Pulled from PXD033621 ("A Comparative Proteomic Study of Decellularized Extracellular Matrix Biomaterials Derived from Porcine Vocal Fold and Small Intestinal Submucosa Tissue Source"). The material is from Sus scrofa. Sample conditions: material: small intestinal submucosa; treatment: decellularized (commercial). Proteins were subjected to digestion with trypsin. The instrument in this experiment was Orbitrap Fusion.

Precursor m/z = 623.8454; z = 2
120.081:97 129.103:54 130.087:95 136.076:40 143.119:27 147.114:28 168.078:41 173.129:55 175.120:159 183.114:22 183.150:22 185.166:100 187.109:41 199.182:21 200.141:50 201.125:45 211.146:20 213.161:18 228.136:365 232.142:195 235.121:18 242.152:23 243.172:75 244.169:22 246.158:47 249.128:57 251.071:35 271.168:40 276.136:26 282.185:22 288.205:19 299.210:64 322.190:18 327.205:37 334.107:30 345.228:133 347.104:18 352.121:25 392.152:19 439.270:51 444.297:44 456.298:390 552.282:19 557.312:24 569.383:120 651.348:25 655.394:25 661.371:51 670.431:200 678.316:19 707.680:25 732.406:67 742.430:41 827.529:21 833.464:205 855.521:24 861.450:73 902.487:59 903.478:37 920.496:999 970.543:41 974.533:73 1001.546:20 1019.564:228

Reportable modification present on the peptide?
Yes, the peptide carries dioxidation on M6.

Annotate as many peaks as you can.
175.12 [y1 +R]; 246.16 [y2 +A]; 456.30 [y4 +PI]; 569.38 [y5 +L]; 670.43 [y6 +T]; 833.46 [y7 +M(+31.99)]; 920.50 [y8 +S]; 1019.56 [y9 +V]; 228.14 [b3 +GGI]; 327.21 [b4 +V]; 678.32 [b7 +SM(+31.99)T]; 1001.55 [b10 +LPI]; 439.27 [y4-17]; 902.49 [y8-18]; 903.48 [y8-17]; 200.14 [a3]; 299.21 [a4]; 183.15 [internal LP-28]; 185.17 [internal IV-28]; 187.11 [internal VS]; 211.15 [internal LP]; 213.16 [internal IV]; 251.07 [internal SM(+31.99)]; 282.19 [internal PIA]; 334.11 [internal SM(+31.99)T-18]; 352.12 [internal SM(+31.99)T]

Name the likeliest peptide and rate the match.
GGIVSM(+31.99)TLPIAR - good, 90%

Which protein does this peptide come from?
3-hydroxyacyl-CoA dehydrogenase type-2 (HSD17B10, A0A8D1WB63), residues 205 to 216.

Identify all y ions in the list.
y1, y2, y4, y5, y6, y7, y8 and y9.

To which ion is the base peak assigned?
m/z 920.496, ion y8, the last 8 residues (SMTLPIAR), charge 1+.